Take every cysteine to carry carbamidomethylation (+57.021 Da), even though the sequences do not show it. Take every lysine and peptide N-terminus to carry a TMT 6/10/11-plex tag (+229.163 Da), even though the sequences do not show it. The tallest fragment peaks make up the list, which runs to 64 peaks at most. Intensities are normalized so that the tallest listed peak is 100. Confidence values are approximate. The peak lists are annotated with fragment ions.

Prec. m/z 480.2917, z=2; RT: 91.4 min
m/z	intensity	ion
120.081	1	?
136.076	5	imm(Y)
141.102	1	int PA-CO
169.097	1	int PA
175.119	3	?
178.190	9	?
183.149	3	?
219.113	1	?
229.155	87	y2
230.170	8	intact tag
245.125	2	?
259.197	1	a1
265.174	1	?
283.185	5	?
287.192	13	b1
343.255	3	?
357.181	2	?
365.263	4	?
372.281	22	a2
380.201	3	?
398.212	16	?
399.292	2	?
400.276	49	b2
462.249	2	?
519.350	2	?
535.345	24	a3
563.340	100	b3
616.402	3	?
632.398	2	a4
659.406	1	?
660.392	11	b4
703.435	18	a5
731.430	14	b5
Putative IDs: {"GLYPAPL": 0.90}
Mods: only the fixed ones; Precursor mass error: -0.2 ppm; Bonds covered: 5 of 6; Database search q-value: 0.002; Source protein: Trifunctional enzyme subunit alpha, mitochondrial (HADHA, P40939); Organism: Homo sapiens; Specificity: one end was not made by the enzyme

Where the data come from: Material from Homo sapiens was analysed. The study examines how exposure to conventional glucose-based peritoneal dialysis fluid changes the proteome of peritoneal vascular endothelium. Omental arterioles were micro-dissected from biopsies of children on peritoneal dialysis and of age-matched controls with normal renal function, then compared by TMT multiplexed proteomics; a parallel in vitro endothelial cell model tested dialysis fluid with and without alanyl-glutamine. Micro-dissected arteriolar rings lysed in urea/thiourea/CHAPS buffer, FASP tryptic digestion, TMT 10-plex labelling, pooled, high-pH reverse-phase offline fractionation, low-pH nano-LC-MS/MS with data-dependent top-15 HCD on Orbitrap. Proteins were cut into peptides with trypsin. Instrument: Q Exactive (fragmentation by HCD).